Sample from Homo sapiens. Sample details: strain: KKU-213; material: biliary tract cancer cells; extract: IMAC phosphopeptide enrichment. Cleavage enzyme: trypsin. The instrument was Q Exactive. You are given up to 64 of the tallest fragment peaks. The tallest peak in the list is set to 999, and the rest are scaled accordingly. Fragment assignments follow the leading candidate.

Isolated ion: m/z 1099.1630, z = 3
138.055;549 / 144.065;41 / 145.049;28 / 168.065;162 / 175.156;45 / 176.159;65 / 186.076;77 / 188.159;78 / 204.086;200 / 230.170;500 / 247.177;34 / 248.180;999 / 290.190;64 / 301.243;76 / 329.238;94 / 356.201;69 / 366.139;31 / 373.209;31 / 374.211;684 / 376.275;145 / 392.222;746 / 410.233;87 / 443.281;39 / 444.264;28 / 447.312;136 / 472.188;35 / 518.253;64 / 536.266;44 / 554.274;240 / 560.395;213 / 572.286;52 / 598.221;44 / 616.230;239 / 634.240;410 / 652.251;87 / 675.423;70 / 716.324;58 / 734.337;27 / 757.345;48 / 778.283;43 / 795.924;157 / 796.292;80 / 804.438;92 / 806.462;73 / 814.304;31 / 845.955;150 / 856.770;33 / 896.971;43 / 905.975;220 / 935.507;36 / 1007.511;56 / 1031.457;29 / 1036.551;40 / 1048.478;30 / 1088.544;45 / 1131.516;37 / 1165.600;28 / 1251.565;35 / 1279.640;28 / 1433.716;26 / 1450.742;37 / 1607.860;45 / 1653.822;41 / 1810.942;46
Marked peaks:
- 376.275: y1
- 447.312: y2
- 560.395: y3
- 675.423: y4
- 806.462: y5
- 935.507: y6
- 1036.551: y7
- 1165.600: y8
- 1279.640: y9
- 329.238: b1
- 443.281: b2
- 1048.478: b7
- 1031.457: b7-NH3
- 301.243: a1
- 138.055: ox HexNAc fragment
- 144.065: ox HexNAc fragment
- 168.065: ox HexNAc-2H2O
- 186.076: ox HexNAc-H2O
- 204.086: ox HexNAc
- 366.139: ox HexHexNAc
- 804.438: Y0^2+
- 905.975: Y1^2+
- 1007.511: Y2^2+
- 1088.544: Y3^2+
- 1607.860: Y0
- 1810.942: Y1
- 230.170: tag ion
Best candidate: (tmt)-VNETEMDIAK(tmt), glycosylated (about 1687 Da of glycan, composition uncertain), taking the precursor as the M+1 isotope peak 90%